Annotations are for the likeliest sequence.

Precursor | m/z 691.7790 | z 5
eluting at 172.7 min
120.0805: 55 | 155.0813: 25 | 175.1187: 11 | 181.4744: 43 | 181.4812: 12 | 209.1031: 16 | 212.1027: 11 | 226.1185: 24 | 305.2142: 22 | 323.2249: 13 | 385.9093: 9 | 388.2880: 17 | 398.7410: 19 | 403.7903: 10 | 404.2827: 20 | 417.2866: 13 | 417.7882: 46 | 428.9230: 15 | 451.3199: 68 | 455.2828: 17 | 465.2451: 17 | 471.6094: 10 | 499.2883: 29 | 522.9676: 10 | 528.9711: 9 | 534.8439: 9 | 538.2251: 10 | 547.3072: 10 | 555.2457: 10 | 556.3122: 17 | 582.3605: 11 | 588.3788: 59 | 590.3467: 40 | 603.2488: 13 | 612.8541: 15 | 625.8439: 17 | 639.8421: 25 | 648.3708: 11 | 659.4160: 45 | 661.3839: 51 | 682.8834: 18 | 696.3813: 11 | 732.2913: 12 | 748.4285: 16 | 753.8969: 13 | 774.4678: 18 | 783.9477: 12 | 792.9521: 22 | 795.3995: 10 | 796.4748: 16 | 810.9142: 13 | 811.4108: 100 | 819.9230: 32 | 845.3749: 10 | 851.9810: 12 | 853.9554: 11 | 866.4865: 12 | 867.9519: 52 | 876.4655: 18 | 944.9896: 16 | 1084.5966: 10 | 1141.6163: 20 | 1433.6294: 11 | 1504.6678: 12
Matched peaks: -
Match: no reliable match
Neutral mass: 3453.859 Da

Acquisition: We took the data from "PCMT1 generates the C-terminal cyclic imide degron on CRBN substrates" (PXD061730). Species listed for the study: Homo sapiens and Mus musculus. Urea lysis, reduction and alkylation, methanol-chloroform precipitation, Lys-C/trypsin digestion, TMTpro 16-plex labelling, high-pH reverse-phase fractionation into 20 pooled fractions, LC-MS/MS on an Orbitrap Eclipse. The sample: run type: fraction series; material: hippocampus; tmt channels: wild type and Crbn knockout mice (4 each); fraction: 7. Enzyme: trypsin. The peptide ions were fragmented by HCD; the mass spectrometer was Orbitrap Eclipse.